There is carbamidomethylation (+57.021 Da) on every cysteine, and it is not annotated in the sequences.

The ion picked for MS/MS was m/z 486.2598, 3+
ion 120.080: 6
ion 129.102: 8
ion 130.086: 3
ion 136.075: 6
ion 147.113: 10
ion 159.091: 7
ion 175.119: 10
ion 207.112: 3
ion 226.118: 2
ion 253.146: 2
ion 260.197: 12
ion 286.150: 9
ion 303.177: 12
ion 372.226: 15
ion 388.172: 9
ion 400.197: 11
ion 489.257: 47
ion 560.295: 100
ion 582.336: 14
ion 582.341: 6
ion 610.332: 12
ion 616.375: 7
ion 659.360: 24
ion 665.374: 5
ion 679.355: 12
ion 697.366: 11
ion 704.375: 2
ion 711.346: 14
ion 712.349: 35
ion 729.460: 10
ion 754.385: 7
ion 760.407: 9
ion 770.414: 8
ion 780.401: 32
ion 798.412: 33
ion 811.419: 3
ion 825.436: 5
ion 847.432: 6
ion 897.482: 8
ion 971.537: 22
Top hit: DQRPISTVAWQR (99%)
Modifications: none
Chemical formula: C63H101N21O19
Theoretical neutral mass: 1455.7583 Da
Precursor mass error: -0.5 ppm
Bond coverage: 8 of 11
Taxon: Trichoplusia ni
Observed mass: 1455.758 Da
Order not fixed by the main ion series: D1-R3, P4-I5
Ion assignments: {"y4": 560.295, "y3": 489.257, "b7": 798.412, "b7-H2O": 780.401, "y5": 659.360, "a5": 582.336, "b5": 610.332, "y2": 303.177, "b6-H2O": 679.355, "b6": 697.366, "b3": 400.197, "y1": 175.119, "y2-NH3": 286.150, "y6": 760.407, "b8": 897.482, "a7": 770.414, "immonium W": 159.091}

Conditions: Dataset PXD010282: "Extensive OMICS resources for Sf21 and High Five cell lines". Species in the dataset: Spodoptera frugiperda and Trichoplusia ni. Conditions of this sample: strain: High Five; material: cells; extract: tryptic peptides, high pH reversed-phase prefractionated; method: MaxQuant Andromeda peak list, HCD FTMS. Proteins were subjected to digestion with trypsin. The software merged each recognised isotope cluster into one peak at charge 1.